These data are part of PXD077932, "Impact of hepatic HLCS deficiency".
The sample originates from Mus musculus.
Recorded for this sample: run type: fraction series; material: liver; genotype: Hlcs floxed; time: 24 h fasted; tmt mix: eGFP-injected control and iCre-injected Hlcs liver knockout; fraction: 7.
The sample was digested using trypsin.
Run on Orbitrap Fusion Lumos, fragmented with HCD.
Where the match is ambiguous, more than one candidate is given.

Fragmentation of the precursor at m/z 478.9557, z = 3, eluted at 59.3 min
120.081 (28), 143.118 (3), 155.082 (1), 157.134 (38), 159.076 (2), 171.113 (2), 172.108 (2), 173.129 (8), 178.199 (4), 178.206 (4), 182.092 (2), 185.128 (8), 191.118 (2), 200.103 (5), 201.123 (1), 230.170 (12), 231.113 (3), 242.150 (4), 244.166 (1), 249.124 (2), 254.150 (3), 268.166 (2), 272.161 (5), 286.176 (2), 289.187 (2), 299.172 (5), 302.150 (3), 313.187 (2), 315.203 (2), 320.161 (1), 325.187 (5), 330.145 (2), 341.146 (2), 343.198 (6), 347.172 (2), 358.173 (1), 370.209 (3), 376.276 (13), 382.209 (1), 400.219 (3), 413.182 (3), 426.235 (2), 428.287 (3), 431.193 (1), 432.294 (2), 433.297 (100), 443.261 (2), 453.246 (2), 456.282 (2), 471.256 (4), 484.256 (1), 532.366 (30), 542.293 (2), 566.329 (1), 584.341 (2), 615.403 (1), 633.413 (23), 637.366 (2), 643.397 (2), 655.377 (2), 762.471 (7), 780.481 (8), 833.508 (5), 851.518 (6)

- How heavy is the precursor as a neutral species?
  1433.845 Da, where the mass equals 3 times (m/z − 1.00728).

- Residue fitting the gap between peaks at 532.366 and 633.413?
  The spacing of 101.047 matches threonine (T), whose residue mass is 101.048.

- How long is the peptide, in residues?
  12 amino acid residues.

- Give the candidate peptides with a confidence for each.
  AITGIQAFTVGK[TMT6plex] - 0.99

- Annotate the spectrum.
  433.297 [y2]; 157.134 [a2]; 532.366 [y3]; 120.081 [imm F]; 633.413 [y4]; 376.276 [y1]; 230.170 [tag ion]; 780.481 [y5]; 173.129 [int(TV-CO)]; 185.128 [b2]; 762.471 [y5-H2O]; 851.518 [y6]; 343.198 [b4]; 299.172 [int(GIQ)]; 325.187 [b4-H2O]; 200.103 [int(QA)]; 833.508 [y6-H2O]; 272.161 [int(ITG)]; 242.150 [int(IQ)]; 400.219 [int(TGIQ)]; 143.118 [int(GI-CO)]; 231.113 [int(FT-H2O)]; 428.287 [a5]; 302.150 [int(AFT-H2O)]; 254.150 [int(ITG-H2O)]; 370.209 [int(GIQA)]; 456.282 [b5]; 172.108 [int(QA-CO)]; 637.366 [b7-H2O]; 655.377 [b7]; 171.113 [int(GI)]; 249.124 [int(FT)]; 159.076 [int(TG)]; 286.176 [b3]; 347.172 [int(QAF)]; 315.203 [a4]; 313.187 [int(IQA)]; 584.341 [b6]; 268.166 [b3-H2O]; 566.329 [b6-H2O]; 320.161 [int(AFT)]; 615.403 [y4-H2O]; 201.123 [int(TV)]

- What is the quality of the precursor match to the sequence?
  The mass error is +0.5 ppm, as the calculated m/z is 478.9554.

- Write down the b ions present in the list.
  b2, b3, b4, b5, b6 and b7.

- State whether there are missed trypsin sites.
  It has none.

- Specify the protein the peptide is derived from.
  Glutaryl-CoA dehydrogenase, mitochondrial (Gcdh, Q60759), residues 427 to 438.